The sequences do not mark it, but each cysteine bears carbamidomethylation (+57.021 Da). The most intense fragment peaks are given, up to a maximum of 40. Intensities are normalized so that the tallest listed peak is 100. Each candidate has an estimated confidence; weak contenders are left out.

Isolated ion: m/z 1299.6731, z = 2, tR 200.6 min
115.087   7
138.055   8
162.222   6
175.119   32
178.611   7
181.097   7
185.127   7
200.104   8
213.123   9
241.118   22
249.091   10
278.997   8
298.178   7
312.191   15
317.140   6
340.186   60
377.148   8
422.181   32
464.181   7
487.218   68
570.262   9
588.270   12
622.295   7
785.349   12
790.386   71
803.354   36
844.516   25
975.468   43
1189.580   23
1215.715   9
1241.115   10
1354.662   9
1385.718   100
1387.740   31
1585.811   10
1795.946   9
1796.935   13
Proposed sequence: (ac)-DVVMTQSPLSLPVTLGQPASISCR
Posterior probability: 0.90
Mods: acetylation on the N-terminus | Theoretical neutral mass: 2597.3193 Da | Explained intensity: 63% | Cleavages seen: 11 of 23 | Neutral mass: 2597.332 Da | Residues whose order the peaks leave open: D1-M4, Q6-S7, P8-L9, S10-L11, P12-V13, T14-L15, G16-Q17, P18-A19, S20-I21, S22-C23
Peak assignments: y1 (175.12), y3 (422.18), y5 (622.30), y7 (790.39), y9 (975.47), y11 (1189.58), y13 (1385.72), y15 (1585.81), y17 (1795.95), b4 (487.22), b5 (588.27), b7 (803.35), y2-H2O (317.14), b5-H2O (570.26), b7-H2O (785.35), y17 isotope (1796.94)

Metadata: The sample under study is from Homo sapiens. Sample details: material: breast tumour tissue (FFPE) spiked with super-SILAC mix. The spectra were recorded with HCD fragmentation.